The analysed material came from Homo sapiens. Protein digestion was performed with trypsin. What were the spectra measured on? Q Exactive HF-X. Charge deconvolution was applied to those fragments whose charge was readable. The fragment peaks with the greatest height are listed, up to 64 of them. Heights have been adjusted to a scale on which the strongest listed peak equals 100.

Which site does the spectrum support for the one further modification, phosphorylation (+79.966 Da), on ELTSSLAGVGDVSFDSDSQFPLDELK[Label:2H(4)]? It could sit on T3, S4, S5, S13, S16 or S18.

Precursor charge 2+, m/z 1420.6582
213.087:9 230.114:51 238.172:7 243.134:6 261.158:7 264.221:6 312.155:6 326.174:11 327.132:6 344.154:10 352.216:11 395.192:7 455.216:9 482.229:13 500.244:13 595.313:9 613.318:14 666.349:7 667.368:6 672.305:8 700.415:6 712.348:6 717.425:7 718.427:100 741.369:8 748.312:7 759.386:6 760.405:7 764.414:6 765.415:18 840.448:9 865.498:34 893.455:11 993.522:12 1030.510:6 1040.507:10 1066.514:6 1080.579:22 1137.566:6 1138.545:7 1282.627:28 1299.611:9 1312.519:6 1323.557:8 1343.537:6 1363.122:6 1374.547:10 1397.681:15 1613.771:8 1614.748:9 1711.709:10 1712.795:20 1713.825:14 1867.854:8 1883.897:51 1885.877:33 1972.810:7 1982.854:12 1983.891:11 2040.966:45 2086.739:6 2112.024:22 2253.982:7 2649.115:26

Compatible with y11 at 1282.627 and y12 at 1397.681: S13. Not compatible: S16. The fragment evidence, y9 at 1080.579, y11 at 1282.627 and y12 at 1397.681, agrees with S13 but not with S18. Looking at b8 at 759.386, y14 at 1711.709 and y17 at 1982.854, the match is with S13, not with S5. The site turns out to be S13: ELTSSLAGVGDVS[Phospho]FDSDSQFPLDELK[Label:2H(4)].

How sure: confident
Explained peaks: 718.43: y6, 2040.97: y19-H3PO4, 865.50: y7, 1282.63: y11, 1080.58: y9, 2112.02: y20-H3PO4, 1397.68: y12, 613.32: b6-H2O, 500.24: b5-H2O, 1982.85: y17, 326.17: b3-H2O, 1711.71: y14, 840.45: b9-H2O, 455.22: int. PLDE, 1299.61: y24++, 741.37: b8-H2O, 1613.77: y14-H3PO4, 759.39: b8, 1030.51: b11, 264.22: y2, 700.42: y6-H2O, 243.13: b2